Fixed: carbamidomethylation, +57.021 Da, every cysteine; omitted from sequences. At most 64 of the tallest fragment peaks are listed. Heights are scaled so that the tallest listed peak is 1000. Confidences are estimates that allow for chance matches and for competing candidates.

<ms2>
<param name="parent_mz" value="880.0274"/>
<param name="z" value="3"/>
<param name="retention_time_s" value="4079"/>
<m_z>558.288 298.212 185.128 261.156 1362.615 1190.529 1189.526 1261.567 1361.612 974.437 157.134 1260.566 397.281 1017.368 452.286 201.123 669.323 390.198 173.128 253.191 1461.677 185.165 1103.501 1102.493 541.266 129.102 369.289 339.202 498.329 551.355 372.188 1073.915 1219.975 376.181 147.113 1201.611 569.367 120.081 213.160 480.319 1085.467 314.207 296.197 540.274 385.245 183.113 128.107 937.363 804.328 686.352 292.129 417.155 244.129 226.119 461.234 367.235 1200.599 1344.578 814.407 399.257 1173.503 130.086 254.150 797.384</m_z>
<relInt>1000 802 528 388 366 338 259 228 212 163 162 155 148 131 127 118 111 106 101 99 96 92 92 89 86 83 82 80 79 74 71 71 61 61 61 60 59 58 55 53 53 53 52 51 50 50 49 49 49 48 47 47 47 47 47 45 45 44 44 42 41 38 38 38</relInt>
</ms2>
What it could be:
- VTSGFISGCSGHCTSYGTNCEN[Deamidated]GGK | 90%
Modifications: deamidation on N22
Formula: C105H160N32O42S3
Calculated monoisotopic mass: 2637.0530 Da
Share of listed intensity explained: 20%
Backbone bonds with an ion: 8 of 24
Precursor neutral mass: 2637.060 Da
Order not fixed by the main ion series: V1-T2, S3-F5, S7-H12, C13-Y16, G17-E21
Marked peaks:
- y_3, 261.156
- b_12, 1190.529
- y_19++, 1017.368
- b_2, 201.123
- a_2, 173.128
- y_1-H2O, 129.102
- y_20++, 1073.915
- y_4, 376.181
- y_1, 147.113
- F immonium, 120.081
- b_2-H2O, 183.113
- y_9, 937.363
- y_3-NH3, 244.129
- y_1-NH3, 130.086

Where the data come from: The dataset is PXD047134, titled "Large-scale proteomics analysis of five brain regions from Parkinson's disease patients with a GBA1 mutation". The sample was taken from Homo sapiens. The protease used was trypsin. Which instrument and fragmentation? Q Exactive HF and HCD.